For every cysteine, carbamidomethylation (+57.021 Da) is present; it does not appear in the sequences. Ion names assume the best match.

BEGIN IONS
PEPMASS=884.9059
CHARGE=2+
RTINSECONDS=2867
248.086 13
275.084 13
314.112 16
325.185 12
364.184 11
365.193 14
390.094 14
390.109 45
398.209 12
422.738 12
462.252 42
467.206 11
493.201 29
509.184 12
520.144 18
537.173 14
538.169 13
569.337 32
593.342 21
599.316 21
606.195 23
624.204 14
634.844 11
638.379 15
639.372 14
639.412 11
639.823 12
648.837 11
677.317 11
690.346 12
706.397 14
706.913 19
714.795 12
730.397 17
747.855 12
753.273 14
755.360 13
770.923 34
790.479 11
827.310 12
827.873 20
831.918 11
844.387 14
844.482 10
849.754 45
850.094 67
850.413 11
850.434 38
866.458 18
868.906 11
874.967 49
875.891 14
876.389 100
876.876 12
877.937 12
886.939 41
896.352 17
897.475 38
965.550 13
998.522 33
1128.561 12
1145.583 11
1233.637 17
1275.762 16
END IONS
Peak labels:
- y4, 462.252
- y5 +H, 599.316
- y8 +GLQ, 897.475
- y9 +T, 998.522
- y10 +F, 1145.583
- y12 2+ +FS, 690.346
- y13 2+ +D, 747.855
- y14 2+ +C, 827.873
- b2 +NC, 275.084
- b3 +D, 390.109
- b4 +F, 537.173
- b5 +S, 624.204
- y10-NH3, 1128.561
- b4-NH3, 520.144
- b5-H2O, 606.195
- precursor-H2O 2+, 875.891
- precursor-NH3 2+, 876.389
- int QHV, 365.193
Top candidate: NCDFSFTGLQHVTDK (99%)
Modifications: only the fixed ones
Formula: C76H113N21O26S
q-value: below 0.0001
Protein: tRNA N6-adenosine threonylcarbamoyltransferase, mitochondrial (OSGEPL1, Q9H4B0)
Species: Homo sapiens
Observed mass: 1767.797 Da

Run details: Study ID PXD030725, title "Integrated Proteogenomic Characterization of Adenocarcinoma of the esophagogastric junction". Sample species: Homo sapiens. Conditions of this sample: material: esophagogastric junction tissue. The digesting enzyme was trypsin. Run on autoflex.